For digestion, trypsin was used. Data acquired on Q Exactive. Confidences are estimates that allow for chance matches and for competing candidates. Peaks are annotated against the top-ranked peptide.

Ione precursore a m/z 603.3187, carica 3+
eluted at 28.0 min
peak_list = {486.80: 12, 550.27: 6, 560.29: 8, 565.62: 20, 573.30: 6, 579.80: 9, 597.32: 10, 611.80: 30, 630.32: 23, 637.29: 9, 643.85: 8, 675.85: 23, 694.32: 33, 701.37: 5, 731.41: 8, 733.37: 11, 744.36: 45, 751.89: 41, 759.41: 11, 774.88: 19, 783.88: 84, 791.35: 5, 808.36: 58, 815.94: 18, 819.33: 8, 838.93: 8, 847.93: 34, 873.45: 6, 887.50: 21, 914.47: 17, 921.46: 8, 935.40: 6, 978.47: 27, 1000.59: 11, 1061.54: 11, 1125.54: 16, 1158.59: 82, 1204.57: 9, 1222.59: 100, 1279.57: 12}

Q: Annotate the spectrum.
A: 1222.59 y11; 783.88 y14^2+; 1158.59 y11-CH4SO; 808.36 y7; 744.36 y7-CH4SO; 847.93 y15^2+; 694.32 y6; 611.80 y11^2+; 978.47 y9; 675.85 y12^2+; 630.32 y6-CH4SO; 887.50 b8; 565.62 y15^3+; 774.88 y14-H2O^2+; 815.94 y15-CH4SO^2+; 914.47 y9-CH4SO; 1125.54 y10; 1061.54 y10-CH4SO; 1000.59 b9; 597.32 precursor-H2O^3+; 1204.57 y11-H2O; 579.80 y11-CH4SO^2+; 643.85 y12-CH4SO^2+; 921.46 y8; 838.93 y15-H2O^2+; 550.27 y4; 573.30 y5-CH4SO; 791.35 y7-NH3

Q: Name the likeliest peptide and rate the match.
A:
1. IKTDKPFGINGSM(ox)DLR	very high